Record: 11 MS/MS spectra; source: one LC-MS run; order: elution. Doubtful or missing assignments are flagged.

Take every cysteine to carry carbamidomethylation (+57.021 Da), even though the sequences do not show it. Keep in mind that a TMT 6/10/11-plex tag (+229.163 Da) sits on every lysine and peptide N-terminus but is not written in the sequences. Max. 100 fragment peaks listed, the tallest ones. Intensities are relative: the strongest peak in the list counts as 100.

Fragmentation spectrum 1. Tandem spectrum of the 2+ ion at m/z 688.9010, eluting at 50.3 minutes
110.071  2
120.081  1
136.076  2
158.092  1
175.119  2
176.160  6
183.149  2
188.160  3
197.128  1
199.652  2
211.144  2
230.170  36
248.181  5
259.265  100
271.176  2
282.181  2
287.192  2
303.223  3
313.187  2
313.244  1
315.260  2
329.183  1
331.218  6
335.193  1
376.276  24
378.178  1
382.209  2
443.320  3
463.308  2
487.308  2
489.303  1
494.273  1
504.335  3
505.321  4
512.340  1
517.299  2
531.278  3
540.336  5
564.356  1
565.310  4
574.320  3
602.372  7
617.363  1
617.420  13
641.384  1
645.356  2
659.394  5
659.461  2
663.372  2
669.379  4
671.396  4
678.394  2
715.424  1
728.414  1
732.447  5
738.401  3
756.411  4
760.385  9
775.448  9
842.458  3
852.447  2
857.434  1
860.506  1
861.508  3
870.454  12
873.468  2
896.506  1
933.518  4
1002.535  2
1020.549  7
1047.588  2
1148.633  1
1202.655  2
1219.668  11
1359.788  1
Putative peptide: TWGAN(+0.98)LQK
Confidence: confident
Elemental formula: C57[13C]8H103N13[15N]2O17 | Residues the ladder does not order: none
Peak identities: 230.170 -> tag ion, 303.223 -> a1, 331.218 -> b1, 376.276 -> y1, 487.308 -> y2-NH3, 489.303 -> a2, 504.335 -> y2, 517.299 -> b2, 574.320 -> b3, 617.363 -> a4, 617.420 -> y3, 645.356 -> b4, 715.424 -> y4-NH3, 732.447 -> y4, 760.385 -> b5, 860.506 -> y6, 873.468 -> b6

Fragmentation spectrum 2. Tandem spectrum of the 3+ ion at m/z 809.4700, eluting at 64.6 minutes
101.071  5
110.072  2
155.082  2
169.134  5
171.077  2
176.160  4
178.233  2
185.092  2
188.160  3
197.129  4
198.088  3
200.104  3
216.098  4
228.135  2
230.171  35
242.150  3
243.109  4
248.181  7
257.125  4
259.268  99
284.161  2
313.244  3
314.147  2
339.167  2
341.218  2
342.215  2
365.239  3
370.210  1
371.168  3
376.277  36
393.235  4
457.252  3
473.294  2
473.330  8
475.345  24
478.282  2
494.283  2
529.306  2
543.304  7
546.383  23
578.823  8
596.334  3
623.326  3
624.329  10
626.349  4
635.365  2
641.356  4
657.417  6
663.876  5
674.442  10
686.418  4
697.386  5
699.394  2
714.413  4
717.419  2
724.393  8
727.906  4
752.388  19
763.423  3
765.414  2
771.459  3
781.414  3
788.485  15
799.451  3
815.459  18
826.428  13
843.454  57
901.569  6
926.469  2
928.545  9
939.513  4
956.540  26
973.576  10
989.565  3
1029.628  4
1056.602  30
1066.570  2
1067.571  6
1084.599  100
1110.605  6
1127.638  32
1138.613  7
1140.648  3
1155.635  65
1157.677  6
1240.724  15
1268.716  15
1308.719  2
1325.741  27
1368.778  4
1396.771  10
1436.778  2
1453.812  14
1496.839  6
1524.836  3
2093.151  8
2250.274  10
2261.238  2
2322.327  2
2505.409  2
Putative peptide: ERGAAEIQAIGAGALNQAVK selected as M+1
Confidence: confident
Elemental formula: C99[13C]8H183N29[15N]2O32 | Residues the ladder does not order: E1-A5
Peak identities: 101.071 -> immonium Q, 200.104 -> QA internal, 228.135 -> LN internal, 230.171 -> tag ion, 242.150 -> IQ internal, 243.109 -> NQ internal, 257.125 -> GAGA internal, 314.147 -> NQA internal, 370.210 -> QAIG internal, 376.277 -> y1, 475.345 -> y2, 546.383 -> y3, 626.349 -> b4-NH3, 657.417 -> y4-NH3, 674.442 -> y4, 686.418 -> a5, 697.386 -> b5-NH3, 714.413 -> b5, 771.459 -> y5-NH3, 788.485 -> y5, 815.459 -> a6, 826.428 -> b6-NH3, 843.454 -> b6, 901.569 -> y6, 928.545 -> a7, 939.513 -> b7-NH3, 956.540 -> b7, 1029.628 -> y8, 1056.602 -> a8, 1067.571 -> b8-NH3, 1084.599 -> b8, 1127.638 -> a9, 1138.613 -> b9-NH3, 1155.635 -> b9, 1157.677 -> y10, 1240.724 -> a10, 1268.716 -> b10, 1308.719 -> b11-NH3, 1325.741 -> b11, 1368.778 -> a12, 1396.771 -> b12, 1436.778 -> b13-NH3, 1453.812 -> b13, 1496.839 -> a14, 1524.836 -> b14

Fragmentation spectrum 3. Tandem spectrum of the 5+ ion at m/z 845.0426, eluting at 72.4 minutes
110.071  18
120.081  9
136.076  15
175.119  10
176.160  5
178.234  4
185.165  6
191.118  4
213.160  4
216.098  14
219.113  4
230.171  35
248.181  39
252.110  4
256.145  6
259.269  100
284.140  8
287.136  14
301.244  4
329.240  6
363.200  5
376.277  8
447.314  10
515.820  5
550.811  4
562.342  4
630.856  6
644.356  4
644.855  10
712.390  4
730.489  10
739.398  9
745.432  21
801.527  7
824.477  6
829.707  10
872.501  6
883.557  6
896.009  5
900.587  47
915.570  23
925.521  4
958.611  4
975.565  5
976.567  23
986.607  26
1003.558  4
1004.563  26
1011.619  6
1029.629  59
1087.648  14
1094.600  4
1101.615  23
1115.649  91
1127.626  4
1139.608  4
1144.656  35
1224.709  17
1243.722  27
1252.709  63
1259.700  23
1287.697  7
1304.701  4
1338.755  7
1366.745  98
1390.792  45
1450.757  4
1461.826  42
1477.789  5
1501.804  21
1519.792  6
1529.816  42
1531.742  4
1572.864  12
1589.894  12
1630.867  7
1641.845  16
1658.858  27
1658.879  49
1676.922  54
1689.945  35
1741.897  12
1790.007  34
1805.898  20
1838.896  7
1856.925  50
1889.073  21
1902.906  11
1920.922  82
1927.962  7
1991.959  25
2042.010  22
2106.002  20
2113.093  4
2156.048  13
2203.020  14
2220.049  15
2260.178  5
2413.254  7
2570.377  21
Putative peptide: SAIAN(+0.98)AEHN(+0.98)YEMDANKLVISQAFVDEGPTLKR
Confidence: doubtful
Close rivals: SAIAN(+0.98)AEHNYEMDAN(+0.98)KLVISQAFVDEGPTLKR [doubtful]; SAIANAEHN(+0.98)YEMDAN(+0.98)KLVISQAFVDEGPTLKR [doubtful]; SAIAN(+0.98)AEHNYEMDANKLVISQAFVDEGPTLKR selected as M+1 [doubtful]
Peak identities (top candidate): 110.071 -> immonium H, 120.081 -> immonium F, 136.076 -> immonium Y, 175.119 -> y1, 230.171 -> tag ion, 287.136 -> SQA internal, 883.557 -> y6-NH3, 900.587 -> y6, 1011.619 -> y7-H2O, 1029.629 -> y7, 1127.626 -> y8-NH3, 1144.656 -> y8, 1243.722 -> y9, 1390.792 -> y10, 1461.826 -> y11, 1572.864 -> y12-NH3, 1589.894 -> y12, 1676.922 -> y13, 1790.007 -> y14, 1889.073 -> y15

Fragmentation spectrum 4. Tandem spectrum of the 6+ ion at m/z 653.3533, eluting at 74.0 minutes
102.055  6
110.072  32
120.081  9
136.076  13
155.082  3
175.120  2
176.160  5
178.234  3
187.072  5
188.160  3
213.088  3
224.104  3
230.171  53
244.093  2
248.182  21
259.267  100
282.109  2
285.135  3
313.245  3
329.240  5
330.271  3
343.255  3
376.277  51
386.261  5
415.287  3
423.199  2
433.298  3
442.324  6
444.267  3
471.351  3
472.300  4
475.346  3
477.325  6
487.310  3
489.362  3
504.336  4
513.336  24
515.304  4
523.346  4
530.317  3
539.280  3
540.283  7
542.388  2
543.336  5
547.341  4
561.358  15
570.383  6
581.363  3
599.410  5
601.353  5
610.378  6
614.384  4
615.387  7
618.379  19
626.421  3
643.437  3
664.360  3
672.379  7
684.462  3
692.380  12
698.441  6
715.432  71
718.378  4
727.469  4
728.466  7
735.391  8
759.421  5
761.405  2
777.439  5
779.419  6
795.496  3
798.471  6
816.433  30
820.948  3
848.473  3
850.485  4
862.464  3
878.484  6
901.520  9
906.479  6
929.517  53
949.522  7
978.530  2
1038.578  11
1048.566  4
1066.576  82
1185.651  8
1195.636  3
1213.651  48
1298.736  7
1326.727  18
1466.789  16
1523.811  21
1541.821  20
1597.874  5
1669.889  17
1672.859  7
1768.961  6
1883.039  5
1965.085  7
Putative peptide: ELAESGIHFIGTGVSGGEEGALKGPSIM(+15.99)PGGQK selected as M+1
Confidence: confident
Elemental formula: C163[13C]12H284N41[15N]3O54S | Residues the ladder does not order: E1-L2, S5-G6, T12-G13, S15-I27
Peak identities: 102.055 -> immonium E, 110.072 -> immonium H, 120.081 -> immonium F, 155.082 -> GP internal, 187.072 -> GE internal, 230.171 -> tag ion, 244.093 -> GGE internal, 285.135 -> HF internal, 376.277 -> y1, 415.287 -> KG internal, 471.351 -> LK internal, 472.300 -> b2, 487.310 -> y2-NH3, 504.336 -> y2, 542.388 -> ALK internal, 543.336 -> b3, 561.358 -> y3, 599.410 -> GALK internal, 601.353 -> y4-NH3, 618.379 -> y4, 672.379 -> b4, 692.380 -> b11++, 715.432 -> y5, 798.471 -> y6-CH4SO, 816.433 -> b6, 820.948 -> b14++, 862.464 -> y6, 901.520 -> a7, 929.517 -> b7, 1038.578 -> a8, 1048.566 -> b8-H2O, 1066.576 -> b8, 1185.651 -> a9, 1195.636 -> b9-H2O, 1213.651 -> b9, 1298.736 -> a10, 1326.727 -> b10, 1466.789 -> b12-H2O, 1523.811 -> b13-H2O, 1541.821 -> b13

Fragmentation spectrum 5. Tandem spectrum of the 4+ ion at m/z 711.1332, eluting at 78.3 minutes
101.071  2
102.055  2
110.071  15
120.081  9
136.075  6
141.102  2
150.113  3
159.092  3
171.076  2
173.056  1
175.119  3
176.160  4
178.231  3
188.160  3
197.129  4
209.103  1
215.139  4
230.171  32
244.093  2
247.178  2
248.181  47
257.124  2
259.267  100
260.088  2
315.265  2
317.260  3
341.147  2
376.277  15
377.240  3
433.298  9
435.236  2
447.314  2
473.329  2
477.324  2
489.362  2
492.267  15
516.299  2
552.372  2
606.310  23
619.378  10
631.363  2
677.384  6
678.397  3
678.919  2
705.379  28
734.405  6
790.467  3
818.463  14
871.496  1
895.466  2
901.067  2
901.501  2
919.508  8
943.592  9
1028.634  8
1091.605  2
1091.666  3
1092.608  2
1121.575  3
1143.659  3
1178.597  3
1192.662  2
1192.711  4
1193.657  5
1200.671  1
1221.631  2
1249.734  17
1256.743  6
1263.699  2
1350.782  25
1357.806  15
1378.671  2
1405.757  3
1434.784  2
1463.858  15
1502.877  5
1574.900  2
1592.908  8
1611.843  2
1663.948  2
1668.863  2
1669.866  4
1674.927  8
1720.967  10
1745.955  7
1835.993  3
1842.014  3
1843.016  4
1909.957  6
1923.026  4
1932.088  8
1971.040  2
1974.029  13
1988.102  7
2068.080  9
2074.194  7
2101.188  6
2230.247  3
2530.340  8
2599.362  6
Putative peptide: FN(+0.98)NVLTSN(+0.98)GAEITGTKDWGK
Confidence: confident
Elemental formula: C118[13C]12H204N27[15N]3O40 | Residues the ladder does not order: none
Peak identities: 102.055 -> immonium E, 120.081 -> immonium F, 159.092 -> immonium W, 230.171 -> tag ion, 244.093 -> N(+0.98)GA internal, 260.088 -> SN(+0.98)G internal, 376.277 -> y1, 377.240 -> b1, 433.298 -> y2, 492.267 -> b2, 606.310 -> b3, 619.378 -> y3, 631.363 -> GTKD internal, 677.384 -> a4, 705.379 -> b4, 734.405 -> y4, 790.467 -> a5, 818.463 -> b5, 901.501 -> b6-H2O, 919.508 -> b6, 1091.666 -> y5, 1121.575 -> b8, 1178.597 -> b9, 1192.711 -> y6, 1249.734 -> y7, 1350.782 -> y8, 1378.671 -> b11, 1463.858 -> y9, 1574.900 -> y10-H2O, 1592.908 -> y10, 1663.948 -> y11, 1720.967 -> y12, 1835.993 -> y13, 1923.026 -> y14

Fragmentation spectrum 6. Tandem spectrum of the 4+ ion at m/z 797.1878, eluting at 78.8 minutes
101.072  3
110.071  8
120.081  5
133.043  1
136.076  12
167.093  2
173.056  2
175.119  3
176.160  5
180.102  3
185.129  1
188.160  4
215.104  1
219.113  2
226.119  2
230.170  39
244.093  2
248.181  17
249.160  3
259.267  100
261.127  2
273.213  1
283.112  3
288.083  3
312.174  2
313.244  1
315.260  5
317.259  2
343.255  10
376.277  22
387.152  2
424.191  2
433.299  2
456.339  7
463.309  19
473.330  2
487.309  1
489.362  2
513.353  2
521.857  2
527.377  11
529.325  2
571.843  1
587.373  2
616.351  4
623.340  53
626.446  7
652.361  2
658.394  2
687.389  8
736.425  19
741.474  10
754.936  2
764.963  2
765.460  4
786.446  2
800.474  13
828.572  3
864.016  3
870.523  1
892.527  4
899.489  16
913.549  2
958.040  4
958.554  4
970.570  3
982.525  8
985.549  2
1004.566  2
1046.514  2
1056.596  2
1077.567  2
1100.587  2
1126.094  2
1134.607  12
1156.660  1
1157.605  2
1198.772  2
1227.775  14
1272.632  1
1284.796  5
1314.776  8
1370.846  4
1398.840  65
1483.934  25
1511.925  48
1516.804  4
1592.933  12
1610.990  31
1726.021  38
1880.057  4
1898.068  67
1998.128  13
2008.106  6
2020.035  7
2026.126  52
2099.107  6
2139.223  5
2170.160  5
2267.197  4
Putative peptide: LIAVDEKGNIVDGDQIM(+15.99)YICSK selected as M+1
Confidence: confident
Elemental formula: C131[13C]12H237N30[15N]3O43S2 | Residues the ladder does not order: G13-D14
Peak identities: 101.072 -> immonium Q, 133.043 -> immonium C(cam), 136.076 -> immonium Y, 173.056 -> DG internal, 185.129 -> IA internal, 215.104 -> VD internal, 230.170 -> tag ion, 244.093 -> DQ internal, 261.127 -> IM(+15.99) internal, 288.083 -> DGD internal, 312.174 -> y3++, 315.260 -> a1, 343.255 -> b1, 376.277 -> y1, 387.152 -> VDGD internal, 424.191 -> IM(+15.99)Y internal, 456.339 -> b2, 463.309 -> y2, 487.309 -> EK internal, 527.377 -> b3, 623.340 -> y3, 626.446 -> b4, 736.425 -> y4, 741.474 -> b5, 870.523 -> b6, 899.489 -> y5, 982.525 -> y6-CH4SO, 1004.566 -> b15-H2O++, 1046.514 -> y6, 1227.775 -> b7, 1284.796 -> b8, 1370.846 -> a9, 1398.840 -> b9, 1483.934 -> a10, 1511.925 -> b10, 1610.990 -> b11, 1726.021 -> b12, 1880.057 -> b14-H2O, 1898.068 -> b14, 1998.128 -> a15, 2008.106 -> b15-H2O, 2026.126 -> b15, 2139.223 -> b16

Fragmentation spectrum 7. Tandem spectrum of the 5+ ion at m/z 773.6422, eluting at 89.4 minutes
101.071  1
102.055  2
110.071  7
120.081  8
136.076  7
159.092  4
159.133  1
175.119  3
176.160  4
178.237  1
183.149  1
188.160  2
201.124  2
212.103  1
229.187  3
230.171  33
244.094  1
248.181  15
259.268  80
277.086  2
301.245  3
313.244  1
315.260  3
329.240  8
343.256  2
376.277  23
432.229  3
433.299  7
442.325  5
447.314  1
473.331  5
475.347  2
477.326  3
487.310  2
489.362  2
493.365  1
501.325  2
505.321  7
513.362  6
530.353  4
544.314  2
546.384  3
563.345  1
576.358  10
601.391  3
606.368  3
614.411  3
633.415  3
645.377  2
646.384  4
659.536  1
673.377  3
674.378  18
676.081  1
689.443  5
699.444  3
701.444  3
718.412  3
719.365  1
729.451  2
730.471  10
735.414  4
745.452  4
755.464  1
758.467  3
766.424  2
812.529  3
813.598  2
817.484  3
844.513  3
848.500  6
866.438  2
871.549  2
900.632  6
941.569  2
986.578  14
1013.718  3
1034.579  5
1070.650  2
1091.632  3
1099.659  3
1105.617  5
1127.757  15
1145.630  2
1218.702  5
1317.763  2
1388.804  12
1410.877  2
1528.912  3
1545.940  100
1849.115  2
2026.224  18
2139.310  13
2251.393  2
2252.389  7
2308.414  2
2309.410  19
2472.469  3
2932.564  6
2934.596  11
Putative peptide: KIISINPAN(+0.98)KEEIIGYASTADQELAEK selected as M+1
Confidence: fairly confident
Elemental formula: C161[13C]16H292N36[15N]4O54 | Residues the ladder does not order: K1-I3, P7-N9, K10-E12, A17-E23
Peak identities: 101.071 -> immonium Q, 102.055 -> immonium E, 136.076 -> immonium Y, 230.171 -> tag ion, 376.277 -> y1, 487.310 -> y2-H2O, 505.321 -> y2, 576.358 -> y3, 673.377 -> AN(+0.98)KE internal, 674.378 -> AN(+0.98)KE internal iso1, 676.081 -> b12+++, 689.443 -> y4, 813.598 -> b3, 900.632 -> b4, 1013.718 -> b5, 1127.757 -> b6, 1410.877 -> b9, 2026.224 -> b12, 2139.310 -> b13, 2252.389 -> b14, 2309.410 -> b15, 2472.469 -> b16

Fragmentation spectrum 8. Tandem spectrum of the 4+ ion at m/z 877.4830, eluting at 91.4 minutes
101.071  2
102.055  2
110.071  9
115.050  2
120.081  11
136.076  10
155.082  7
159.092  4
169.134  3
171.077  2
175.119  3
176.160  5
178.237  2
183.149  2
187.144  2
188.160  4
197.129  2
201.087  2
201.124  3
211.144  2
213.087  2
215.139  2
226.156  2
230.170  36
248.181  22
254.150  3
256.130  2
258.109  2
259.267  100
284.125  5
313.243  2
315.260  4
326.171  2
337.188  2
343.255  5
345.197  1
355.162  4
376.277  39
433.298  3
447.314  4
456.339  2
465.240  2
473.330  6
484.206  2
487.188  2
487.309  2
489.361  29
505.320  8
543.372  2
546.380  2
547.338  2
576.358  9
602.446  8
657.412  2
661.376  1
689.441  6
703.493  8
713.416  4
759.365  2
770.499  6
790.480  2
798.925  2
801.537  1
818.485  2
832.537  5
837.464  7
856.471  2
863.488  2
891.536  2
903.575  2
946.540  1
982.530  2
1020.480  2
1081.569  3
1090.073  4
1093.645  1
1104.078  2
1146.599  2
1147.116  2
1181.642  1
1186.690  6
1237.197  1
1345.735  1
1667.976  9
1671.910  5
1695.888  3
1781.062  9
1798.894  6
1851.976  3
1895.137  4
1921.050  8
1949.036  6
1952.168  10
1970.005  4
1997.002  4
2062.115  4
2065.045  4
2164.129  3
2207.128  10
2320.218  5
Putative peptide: IISINPAN(+0.98)KEEIIGYASTADQELAEK selected as M+1
Confidence: leaning
Peak identities: 101.071 -> immonium Q, 102.055 -> immonium E, 136.076 -> immonium Y, 230.170 -> tag ion, 284.125 -> PAN(+0.98) internal, 315.260 -> a1, 343.255 -> b1, 376.277 -> y1, 456.339 -> b2, 487.309 -> y2-H2O, 505.320 -> y2, 543.372 -> b3, 576.358 -> y3, 689.441 -> y4, 770.499 -> b5, 818.485 -> y5, 891.536 -> b12++, 946.540 -> y6, 1895.137 -> b13, 1952.168 -> b14

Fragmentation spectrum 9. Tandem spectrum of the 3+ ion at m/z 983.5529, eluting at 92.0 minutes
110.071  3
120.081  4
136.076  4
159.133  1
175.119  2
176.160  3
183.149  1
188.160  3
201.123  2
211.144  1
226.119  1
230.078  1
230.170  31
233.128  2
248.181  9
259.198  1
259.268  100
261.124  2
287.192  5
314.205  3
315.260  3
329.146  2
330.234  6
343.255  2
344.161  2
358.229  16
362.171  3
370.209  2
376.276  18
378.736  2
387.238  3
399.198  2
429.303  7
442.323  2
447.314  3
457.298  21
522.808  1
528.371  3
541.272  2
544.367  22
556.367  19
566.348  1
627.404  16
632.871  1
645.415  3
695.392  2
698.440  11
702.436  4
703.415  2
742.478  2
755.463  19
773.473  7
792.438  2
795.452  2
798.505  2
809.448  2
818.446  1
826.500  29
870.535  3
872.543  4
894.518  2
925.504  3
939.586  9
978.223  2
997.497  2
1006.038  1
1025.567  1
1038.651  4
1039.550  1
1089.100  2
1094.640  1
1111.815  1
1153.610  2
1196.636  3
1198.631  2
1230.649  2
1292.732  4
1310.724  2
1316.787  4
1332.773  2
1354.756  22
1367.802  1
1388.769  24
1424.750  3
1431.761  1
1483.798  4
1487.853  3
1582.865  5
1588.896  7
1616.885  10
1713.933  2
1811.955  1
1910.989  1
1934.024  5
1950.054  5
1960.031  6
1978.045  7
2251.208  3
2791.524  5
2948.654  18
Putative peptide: GAVVAAGAIVVNDVEPYTVVAGTPAK, carrying a sodium ion in place of a proton (+21.982 Da) at an undetermined site
Confidence: fairly confident
Peak identities: 136.076 -> immonium Y, 201.123 -> TV internal, 230.078 -> ND internal, 230.170 -> tag ion, 233.128 -> PY-CO internal, 259.198 -> a1, 261.124 -> PY internal, 287.192 -> b1, 314.205 -> y4-H2O++, 329.146 -> VND internal, 330.234 -> a2, 344.161 -> PYT-H2O internal, 358.229 -> b2, 362.171 -> PYT internal, 376.276 -> y1, 387.238 -> y6++, 429.303 -> a3, 447.314 -> y2, 457.298 -> b3, 528.371 -> a4, 544.367 -> y3, 556.367 -> b4, 627.404 -> b5, 645.415 -> y4, 698.440 -> b6, 702.436 -> y5, 755.463 -> b7, 773.473 -> y6, 798.505 -> a8, 826.500 -> b8, 872.543 -> y7, 939.586 -> b9, 1038.651 -> b10, 1332.773 -> y11, 1483.798 -> y12, 1582.865 -> y13, 1588.896 -> a15, 1616.885 -> b15, 1713.933 -> b16, 1950.054 -> a18, 1960.031 -> b18-H2O, 1978.045 -> b18, 2251.208 -> y20, 2948.654 -> precursor

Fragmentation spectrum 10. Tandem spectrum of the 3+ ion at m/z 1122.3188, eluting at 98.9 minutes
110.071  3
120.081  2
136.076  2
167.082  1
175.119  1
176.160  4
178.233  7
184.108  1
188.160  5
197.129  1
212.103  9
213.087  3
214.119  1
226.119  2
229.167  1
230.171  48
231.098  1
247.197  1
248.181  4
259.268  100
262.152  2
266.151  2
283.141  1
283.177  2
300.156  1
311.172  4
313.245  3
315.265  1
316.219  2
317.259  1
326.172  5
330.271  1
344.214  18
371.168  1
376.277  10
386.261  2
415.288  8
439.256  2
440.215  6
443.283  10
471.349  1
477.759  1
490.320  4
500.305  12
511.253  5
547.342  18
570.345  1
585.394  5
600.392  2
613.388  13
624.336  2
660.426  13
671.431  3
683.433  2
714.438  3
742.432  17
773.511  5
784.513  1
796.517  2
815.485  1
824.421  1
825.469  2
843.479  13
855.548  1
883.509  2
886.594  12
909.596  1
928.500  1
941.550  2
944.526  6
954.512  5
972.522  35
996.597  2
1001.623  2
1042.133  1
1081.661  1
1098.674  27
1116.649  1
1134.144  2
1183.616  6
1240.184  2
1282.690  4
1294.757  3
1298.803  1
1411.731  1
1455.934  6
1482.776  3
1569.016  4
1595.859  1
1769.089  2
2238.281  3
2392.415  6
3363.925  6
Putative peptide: NVGLETEPNVEAIAELKPDLIIGNK selected as M+1
Confidence: confident
Elemental formula: C142[13C]12H258N33[15N]3O46 | Residues the ladder does not order: P8-N9, A14-E15
Peak identities: 184.108 -> PN-CO internal, 212.103 -> PN internal, 213.087 -> PD internal, 214.119 -> NV internal, 230.171 -> tag ion, 231.098 -> ET internal, 300.156 -> GLE internal, 311.172 -> PNV internal, 316.219 -> a1, 326.172 -> PDL internal, 344.214 -> b1, 376.277 -> y1, 415.288 -> a2, 439.256 -> PDLI internal, 440.215 -> EPNV internal, 443.283 -> b2, 471.349 -> LK internal, 490.320 -> y2, 500.305 -> b3, 511.253 -> PNVEA internal, 547.342 -> y3, 570.345 -> KPD internal, 585.394 -> a4, 600.392 -> ELK internal, 613.388 -> b4, 624.336 -> PNVEAI internal, 660.426 -> y4, 671.431 -> AELK internal, 683.433 -> LKPD internal, 714.438 -> a5, 742.432 -> b5, 773.511 -> y5, 815.485 -> a6, 825.469 -> b6-H2O, 843.479 -> b6, 886.594 -> y6, 944.526 -> a7, 954.512 -> b7-H2O, 972.522 -> b7, 1001.623 -> y7, 1098.674 -> y8, 1183.616 -> b9, 1282.690 -> b10, 1411.731 -> b11, 1455.934 -> y9, 1482.776 -> b12, 1569.016 -> y10, 1595.859 -> b13, 1769.089 -> y12, 2392.415 -> y18, 3363.925 -> precursor

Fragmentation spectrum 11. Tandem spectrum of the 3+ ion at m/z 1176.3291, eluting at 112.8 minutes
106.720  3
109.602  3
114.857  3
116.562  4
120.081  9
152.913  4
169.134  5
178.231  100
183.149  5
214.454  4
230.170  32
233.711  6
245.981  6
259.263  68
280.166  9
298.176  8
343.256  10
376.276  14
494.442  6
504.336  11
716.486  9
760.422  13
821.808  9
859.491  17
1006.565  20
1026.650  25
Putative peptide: IGMTQVFAEN(+0.98)GDLIPVTVIEAAPNVVLQK selected as M+1
Confidence: leaning
Close rivals: IGMTQVFAENGDLIPVTVIEAAPNVVLQK selected as M+2 [doubtful]
The 1 Da shift has two readings: isotope or deamidation.
Peak identities (top candidate): 120.081 -> immonium F, 230.170 -> tag ion, 280.166 -> PVT-H2O internal, 298.176 -> PVT internal, 343.256 -> b1, 376.276 -> y1, 504.336 -> y2, 716.486 -> y4, 760.422 -> b5, 859.491 -> b6, 1006.565 -> b7, 1026.650 -> y7

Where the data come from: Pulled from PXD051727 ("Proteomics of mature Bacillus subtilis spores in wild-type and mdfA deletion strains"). Organism: Bacillus subtilis PY79. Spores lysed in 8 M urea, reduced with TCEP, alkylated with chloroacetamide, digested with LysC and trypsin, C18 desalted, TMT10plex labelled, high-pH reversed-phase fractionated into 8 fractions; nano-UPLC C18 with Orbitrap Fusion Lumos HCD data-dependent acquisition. Peptides were generated by digestion with trypsin.